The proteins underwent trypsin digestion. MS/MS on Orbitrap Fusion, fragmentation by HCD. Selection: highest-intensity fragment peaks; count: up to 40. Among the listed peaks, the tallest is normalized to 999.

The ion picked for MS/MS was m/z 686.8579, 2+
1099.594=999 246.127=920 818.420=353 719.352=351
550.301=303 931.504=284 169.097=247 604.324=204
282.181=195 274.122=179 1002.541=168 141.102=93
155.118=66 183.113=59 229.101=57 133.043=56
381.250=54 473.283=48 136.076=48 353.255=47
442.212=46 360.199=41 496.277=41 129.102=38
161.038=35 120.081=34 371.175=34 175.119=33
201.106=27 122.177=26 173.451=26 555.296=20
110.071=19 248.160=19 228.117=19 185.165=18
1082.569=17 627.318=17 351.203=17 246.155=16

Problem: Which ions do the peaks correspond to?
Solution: 1099.594 -> y_10, 246.127 -> a_2, 818.420 -> y_7, 719.352 -> y_6, 550.301 -> y_10^2+, 931.504 -> y_8, 169.097 -> internal-PA, 604.324 -> y_5, 282.181 -> internal-LPA, 274.122 -> b_2, 1002.541 -> y_9, 141.102 -> internal-PA-CO, 133.043 -> a_1, 381.250 -> internal-PALV, 473.283 -> y_4, 442.212 -> b_4, 360.199 -> y_3, 496.277 -> internal-PALVD, 371.175 -> b_3, 175.119 -> y_1, 555.296 -> b_5, 1082.569 -> y_10-NH3, 627.318 -> internal-PALVDM, 246.155 -> y_2

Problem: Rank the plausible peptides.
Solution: C[Carbamidomethyl]LPALVDMINAR, probability 0.99